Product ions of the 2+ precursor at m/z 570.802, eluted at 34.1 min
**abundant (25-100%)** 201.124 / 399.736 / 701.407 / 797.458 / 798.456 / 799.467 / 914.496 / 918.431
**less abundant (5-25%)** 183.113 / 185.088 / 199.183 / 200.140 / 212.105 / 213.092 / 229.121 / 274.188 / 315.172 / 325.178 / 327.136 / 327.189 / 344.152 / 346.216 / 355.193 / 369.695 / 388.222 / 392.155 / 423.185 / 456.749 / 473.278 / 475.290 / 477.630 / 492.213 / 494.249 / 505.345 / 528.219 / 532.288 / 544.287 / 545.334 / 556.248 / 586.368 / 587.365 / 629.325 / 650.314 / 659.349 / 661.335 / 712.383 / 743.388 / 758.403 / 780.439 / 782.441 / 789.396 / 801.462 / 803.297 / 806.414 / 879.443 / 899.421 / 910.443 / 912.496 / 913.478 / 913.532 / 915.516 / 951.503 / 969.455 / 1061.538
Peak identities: 201.124 (a(2)) | 229.121 (b(2)) | 274.188 (y(2)) | 344.152 (b(3)) | 423.185 (b(4)-H2O) | 456.749 (y(8)++) | 473.278 (y(4)) | 586.368 (y(5)) | 650.314 (b(6)-H2O) | 780.439 (y(7)-NH3) | 797.458 (y(7)) | 912.496 (y(8))
Rank 1: EVDPNIQAVR - near certain
PTMs: none | Monoisotopic mass: 1139.5935 Da | Matched intensity: 19% | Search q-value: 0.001 | Specificity: one end was not made by the enzyme | Order not fixed by the main ion series: E1-V2, P4-N5, Q7-A8, V9-R10

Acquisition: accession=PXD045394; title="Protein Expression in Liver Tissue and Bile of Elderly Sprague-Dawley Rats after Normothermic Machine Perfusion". In terms of species, the sample is from Rattus norvegicus. Digestion protease: trypsin. The mass spectrometer was impact II.